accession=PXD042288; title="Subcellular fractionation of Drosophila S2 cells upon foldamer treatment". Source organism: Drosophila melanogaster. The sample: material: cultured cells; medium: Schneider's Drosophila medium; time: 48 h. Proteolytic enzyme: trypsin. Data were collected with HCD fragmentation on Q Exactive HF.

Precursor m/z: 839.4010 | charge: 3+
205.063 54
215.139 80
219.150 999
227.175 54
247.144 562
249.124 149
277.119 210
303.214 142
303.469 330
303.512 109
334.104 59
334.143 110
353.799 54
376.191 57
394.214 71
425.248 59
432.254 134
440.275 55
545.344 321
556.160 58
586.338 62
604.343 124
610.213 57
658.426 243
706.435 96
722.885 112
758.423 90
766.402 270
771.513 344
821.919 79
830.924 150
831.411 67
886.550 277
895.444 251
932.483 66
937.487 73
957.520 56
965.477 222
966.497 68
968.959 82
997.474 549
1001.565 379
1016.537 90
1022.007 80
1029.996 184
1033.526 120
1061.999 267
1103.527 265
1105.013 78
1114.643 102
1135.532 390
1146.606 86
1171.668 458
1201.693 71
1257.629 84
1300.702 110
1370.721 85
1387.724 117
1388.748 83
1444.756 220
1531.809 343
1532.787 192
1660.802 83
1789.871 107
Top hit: FVFEGM[Oxidation]EESGSEGLDDLLLERK, probability 0.99
PTMs: oxidation on M6
Formula: C109H170N26O40S
Explained intensity: 76%
Backbone bonds with an ion: 19 of 21
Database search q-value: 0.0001
Source protein: Carnosine dipeptidase 2, isoform A (Cndp2, Q8MT58)
Residues: 164-185
Taxon: Drosophila melanogaster
Peaks accounted for: a(2) = 219.150, b(2) = 247.144, y(18)(2+) = 997.474, y(10) = 1171.668, y(20)(2+) = 1135.532, y(8) = 1001.565, y(6) = 771.513, y(14) = 1531.809, y(4) = 545.344, y(7) = 886.550, y(14)(2+) = 766.402, y(19)(2+) = 1061.999, y(20)-CH4SO(2+) = 1103.527, y(16)(2+) = 895.444, y(5) = 658.426, y(18)-CH4SO(2+) = 965.477, y(13) = 1444.756, internal FE = 277.119, y(19)-CH4SO(2+) = 1029.996, y(15)(2+) = 830.924, internal FE-CO = 249.124, y(2) = 303.214, y(3) = 432.254, y(12) = 1387.724, y(13)(2+) = 722.885, y(11) = 1300.702, y(16) = 1789.871, y(9) = 1114.643, y(12)-NH3 = 1370.721, y(17)(2+) = 968.959, y(15)-H2O(2+) = 821.919, b(3) = 394.214, y(10)(2+) = 586.338, internal GM[Oxidation] = 205.063, internal LL = 227.175